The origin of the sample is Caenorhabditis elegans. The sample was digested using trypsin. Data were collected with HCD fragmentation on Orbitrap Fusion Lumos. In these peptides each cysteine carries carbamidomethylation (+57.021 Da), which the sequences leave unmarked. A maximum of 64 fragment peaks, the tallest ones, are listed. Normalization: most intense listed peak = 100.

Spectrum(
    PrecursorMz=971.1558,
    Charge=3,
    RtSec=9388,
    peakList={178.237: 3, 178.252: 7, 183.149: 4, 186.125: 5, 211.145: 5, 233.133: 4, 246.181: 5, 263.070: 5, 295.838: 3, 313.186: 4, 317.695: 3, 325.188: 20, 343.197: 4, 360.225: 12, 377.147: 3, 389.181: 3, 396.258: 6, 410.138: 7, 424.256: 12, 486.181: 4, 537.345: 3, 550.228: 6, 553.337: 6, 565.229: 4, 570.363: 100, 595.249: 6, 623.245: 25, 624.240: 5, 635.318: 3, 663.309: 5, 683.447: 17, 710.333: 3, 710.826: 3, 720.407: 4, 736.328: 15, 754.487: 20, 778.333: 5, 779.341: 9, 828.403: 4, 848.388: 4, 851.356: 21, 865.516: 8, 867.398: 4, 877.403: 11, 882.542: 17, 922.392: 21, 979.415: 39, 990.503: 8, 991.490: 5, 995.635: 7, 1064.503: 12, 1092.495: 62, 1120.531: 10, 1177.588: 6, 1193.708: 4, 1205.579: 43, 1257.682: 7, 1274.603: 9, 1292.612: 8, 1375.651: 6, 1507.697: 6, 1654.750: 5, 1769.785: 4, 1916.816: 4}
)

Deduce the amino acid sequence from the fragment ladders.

The precursor ion (m/z 971.1558, charge 3+) has a neutral mass of 2910.446 Da.

With water plus a proton (19.018) as the starting point, the y ladder from the C-terminus reads:
y2 246.181: +227.163 = a gap, perhaps K + V
y3 360.225: +114.044 = N
y5 570.363: +210.138 = a gap, perhaps L/I + P
y6 683.447: +113.084 = L/I
y7 754.487: +71.040 = A
y8 882.542: +128.055 = Q
y9 995.635: +113.093 = L/I
y11 1257.682: +262.047 = a gap, perhaps D + M(+15.99)
Between the last y ion and the whole peptide (MH+): 1653.77 = a stretch of undetermined residues

b-ion ladder, read starting at the N-terminus, from a single proton (1.007):
b ion 486.181: +485.174 = a stretch of undetermined residues
b ion 623.245: +137.064 = H
b ion 736.328: +113.083 = L/I
b ion 851.356: +115.028 = D
b ion 922.392: +71.036 = A
b ion 979.415: +57.023 = G
b ion 1092.495: +113.080 = L/I
b ion 1205.579: +113.084 = L/I
b ion 1292.612: +87.033 = S
b ion 1507.697: +215.085 = a gap, perhaps N + T, or Q + S
b ion 1654.750: +147.053 = F
b ion 1769.785: +115.035 = D
b ion 1916.816: +147.031 = M(+15.99)

The steps fix <gap 485.174>HLDAGLLS<gap 215.085>FDM(+15.99)LQAL<gap 210.138>N<gap 227.163>, where a mass stands for residues that they leave open. L is written for L/I.

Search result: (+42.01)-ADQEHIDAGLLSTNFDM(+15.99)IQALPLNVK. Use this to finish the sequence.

The gap of 485.174 is (+42.01)-ADQE, calculated 485.176.
The gap of 215.085 is TN, calculated 215.091.
The gap of 210.138 is PL, calculated 210.137.
The gap of 227.163 is VK, calculated 227.163.
Peptide mass: 2910.443 Da (calculated).

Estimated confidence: firm, 99%
Peak assignments: y2 246.181 | y3 360.225 | y5 570.363 | y6 683.447 | y7 754.487 | y8 882.542 | y9 995.635 | y11 1257.682 | b4 486.181 | b5 623.245 | b6 736.328 | b7 851.356 | b8 922.392 | b9 979.415 | b10 1092.495 | b11 1205.579 | b12 1292.612 | b14 1507.697 | b15 1654.750 | b16 1769.785 | b17 1916.816 | y3-NH3 343.197 | y5-NH3 553.337 | y8-NH3 865.516 | b12-H2O 1274.603 | b13-H2O 1375.651 | a5 595.249 | a10 1064.503 | a11 1177.588 | internal LP-CO 183.149 | internal LP 211.145 | internal DM(+15.99) 263.070 | internal IQA 313.186 | internal PLN 325.188 | internal NFD 377.147 | internal FDM(+15.99) 410.138 | internal PLNV 424.256